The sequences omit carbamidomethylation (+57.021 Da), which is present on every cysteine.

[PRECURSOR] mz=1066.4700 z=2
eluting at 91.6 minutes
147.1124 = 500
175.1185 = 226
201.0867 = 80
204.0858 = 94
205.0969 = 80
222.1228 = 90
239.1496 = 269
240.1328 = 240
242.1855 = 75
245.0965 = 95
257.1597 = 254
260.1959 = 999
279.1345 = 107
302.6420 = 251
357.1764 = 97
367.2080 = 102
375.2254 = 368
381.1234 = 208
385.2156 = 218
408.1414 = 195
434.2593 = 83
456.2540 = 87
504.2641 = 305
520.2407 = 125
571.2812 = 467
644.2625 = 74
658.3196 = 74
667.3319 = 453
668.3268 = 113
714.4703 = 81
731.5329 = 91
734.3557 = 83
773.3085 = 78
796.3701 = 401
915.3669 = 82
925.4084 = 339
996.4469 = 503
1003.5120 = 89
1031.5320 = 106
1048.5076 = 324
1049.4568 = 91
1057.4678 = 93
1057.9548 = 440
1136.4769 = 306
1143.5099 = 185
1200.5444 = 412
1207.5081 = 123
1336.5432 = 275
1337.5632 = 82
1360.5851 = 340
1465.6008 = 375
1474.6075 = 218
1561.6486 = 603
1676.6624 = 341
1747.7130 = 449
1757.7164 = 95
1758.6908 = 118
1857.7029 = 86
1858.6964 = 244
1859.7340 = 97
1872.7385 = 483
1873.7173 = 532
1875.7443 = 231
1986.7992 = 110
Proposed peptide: KQQADSNCGFAEEYEDLK
Probability: 0.99
Molecular formula: C89H134N24O35S
Matched intensity: 75%
Bond coverage: 16 of 17
Source protein: Receptor-type tyrosine-protein phosphatase eta (PTPRJ, Q12913)
Position in protein: 1032-1049
Species: Homo sapiens
Order not shown by the fragments: K1-Q2
Peaks accounted for: 147.1124 (y(1)); 260.1959 (y(2)); 375.2254 (y(3)); 504.2641 (y(4)); 667.3319 (y(5)); 796.3701 (y(6)); 925.4084 (y(7)); 996.4469 (y(8)); 1143.5099 (y(9)); 1200.5444 (y(10)); 1360.5851 (y(11)); 1474.6075 (y(12)); 1561.6486 (y(13)); 1676.6624 (y(14)); 1747.7130 (y(15)); 1875.7443 (y(16)); 257.1597 (b(2)); 385.2156 (b(3)); 456.2540 (b(4)); 571.2812 (b(5)); 658.3196 (b(6)); 1136.4769 (b(10)); 1207.5081 (b(11)); 1336.5432 (b(12)); 1465.6008 (b(13)); 1757.7164 (b(15)); 1872.7385 (b(16)); 242.1855 (y(2)-H2O); 1986.7992 (y(17)-NH3); 239.1496 (b(2)-H2O); 240.1328 (b(2)-NH3); 367.2080 (b(3)-H2O); 915.3669 (b(8)-NH3); 1057.4678 (precursor-H2O^2); 1057.9548 (precursor-NH3^2); 201.0867 (int. AE); 205.0969 (int. GF); 408.1414 (int. YED)

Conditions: This sample is of Homo sapiens origin. Experimental condition: strain: OVISE; material: cultured cells; genotype: ARID1A mutant with tet-inducible wild-type ARID1A; treatment: vehicle (DMSO); time: 96 h; medium: RPMI 1640 with 10% fetal calf serum. Digestion was done with trypsin. The method of fragmentation was HCD.